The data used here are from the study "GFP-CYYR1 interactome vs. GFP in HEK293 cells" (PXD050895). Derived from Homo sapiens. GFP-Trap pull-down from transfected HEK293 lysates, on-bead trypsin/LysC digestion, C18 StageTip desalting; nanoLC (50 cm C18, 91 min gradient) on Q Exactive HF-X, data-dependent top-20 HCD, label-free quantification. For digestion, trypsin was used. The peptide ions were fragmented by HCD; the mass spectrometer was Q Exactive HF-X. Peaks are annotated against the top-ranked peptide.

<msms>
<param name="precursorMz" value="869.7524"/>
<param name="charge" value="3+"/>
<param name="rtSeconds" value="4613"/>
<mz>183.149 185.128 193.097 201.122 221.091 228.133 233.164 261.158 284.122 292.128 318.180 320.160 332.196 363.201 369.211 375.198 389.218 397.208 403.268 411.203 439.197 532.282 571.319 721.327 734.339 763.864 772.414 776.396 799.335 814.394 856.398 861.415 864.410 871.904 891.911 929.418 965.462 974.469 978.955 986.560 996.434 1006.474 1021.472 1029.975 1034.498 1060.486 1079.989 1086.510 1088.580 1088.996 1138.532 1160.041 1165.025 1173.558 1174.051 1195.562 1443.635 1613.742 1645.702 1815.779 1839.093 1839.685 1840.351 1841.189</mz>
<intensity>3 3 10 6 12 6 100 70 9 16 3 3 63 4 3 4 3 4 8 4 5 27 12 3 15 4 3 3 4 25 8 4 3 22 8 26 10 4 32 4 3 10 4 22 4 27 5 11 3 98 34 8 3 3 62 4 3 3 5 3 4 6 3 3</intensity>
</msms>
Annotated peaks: 532.28 y5, 734.34 y7 +SD, 996.43 y9 +FD, 763.86 y13²⁺, 814.39 y14²⁺ +T, 871.90 y15²⁺ +D, 929.42 y16²⁺ +D, 978.96 y17²⁺ +V, 1060.49 y18²⁺ +Y, 1089.00 y19²⁺ +G, 1138.53 y20²⁺ +V, 1174.05 y21²⁺ +A, 261.16 b2 +FI, 332.20 b3 +A, 1079.99 y19-H2O²⁺, 1029.98 b18-NH3²⁺, 233.16 a2, 185.13 IA internal, 193.10 GY-CO internal, 221.09 GY internal, 228.13 AVG internal, 320.16 VGY internal, 375.20 QFV internal
Leading candidate: FIAVGYVDDTQFVRFDSDAASQR - 0.99
Mods: none | Elemental formula: C116H171N31O38 | Share of listed intensity explained: 76% | Protein match: HLA class I histocompatibility antigen, A alpha chain (HLA-A, P04439) | Residues the ladder does not order: F1-I2, Q11-R14, F15-D16, S17-D18, A19-R23